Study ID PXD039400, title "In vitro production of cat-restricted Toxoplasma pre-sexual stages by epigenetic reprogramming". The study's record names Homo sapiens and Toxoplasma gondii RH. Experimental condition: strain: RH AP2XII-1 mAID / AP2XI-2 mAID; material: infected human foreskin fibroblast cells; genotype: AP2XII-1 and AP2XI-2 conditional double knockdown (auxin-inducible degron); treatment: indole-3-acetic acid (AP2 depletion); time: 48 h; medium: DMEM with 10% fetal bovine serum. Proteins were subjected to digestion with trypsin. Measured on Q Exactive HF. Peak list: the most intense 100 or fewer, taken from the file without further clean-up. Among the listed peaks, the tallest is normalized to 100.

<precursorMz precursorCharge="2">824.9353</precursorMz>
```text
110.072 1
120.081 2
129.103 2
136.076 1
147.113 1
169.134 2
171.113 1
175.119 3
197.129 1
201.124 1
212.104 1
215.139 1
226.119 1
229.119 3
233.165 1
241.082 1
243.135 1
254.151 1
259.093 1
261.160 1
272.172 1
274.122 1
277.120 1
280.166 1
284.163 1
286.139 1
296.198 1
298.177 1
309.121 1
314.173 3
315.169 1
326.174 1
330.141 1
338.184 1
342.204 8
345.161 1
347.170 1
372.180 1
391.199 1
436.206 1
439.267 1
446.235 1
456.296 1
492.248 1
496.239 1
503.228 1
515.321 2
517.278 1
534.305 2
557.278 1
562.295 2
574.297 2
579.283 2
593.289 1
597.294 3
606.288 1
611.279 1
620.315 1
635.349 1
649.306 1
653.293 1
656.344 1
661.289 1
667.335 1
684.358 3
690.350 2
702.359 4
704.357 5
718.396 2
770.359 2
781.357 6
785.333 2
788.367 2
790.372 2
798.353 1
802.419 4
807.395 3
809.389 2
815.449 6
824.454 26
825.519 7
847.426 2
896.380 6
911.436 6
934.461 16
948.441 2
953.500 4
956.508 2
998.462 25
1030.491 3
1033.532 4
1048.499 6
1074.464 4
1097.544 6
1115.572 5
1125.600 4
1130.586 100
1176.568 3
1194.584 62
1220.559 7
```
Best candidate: LDLLPVSEM[+15.9949]TPVYR
ID confidence: 0.99
Formula: C74H121N17O23S
Theoretical neutral mass: 1647.8542 Da
Error: +1.1 ppm
Bonds covered: 10 of 13
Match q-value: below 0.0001
Protein: Guanylate binding protein, putative (BN1205_106310, B6KR20)
Location: 515-528
Species: Toxoplasma gondii
Residues whose order the peaks leave open: L1-D2, E8-M9, P11-V12
Fragment assignments:
* 136.076 = Imm-Y
* 175.119 = y1
* 201.124 = a2
* 229.119 = b2
* 280.166 = int TPV-H2O
* 284.163 = int PVS
* 298.177 = int TPV
* 338.184 = y2
* 342.204 = b3
* 517.278 = y4-NH3
* 534.305 = y4
* 635.349 = y5
* 661.289 = int PVSEM[+15.9949]T
* 702.359 = y12-NH3(2+)
* 911.436 = y7
* 934.461 = y8-CH4SO
* 998.462 = y8
* 1033.532 = y9-CH4SO
* 1097.544 = y9
* 1115.572 = b10
* 1130.586 = y10-CH4SO
* 1176.568 = y10-H2O
* 1194.584 = y10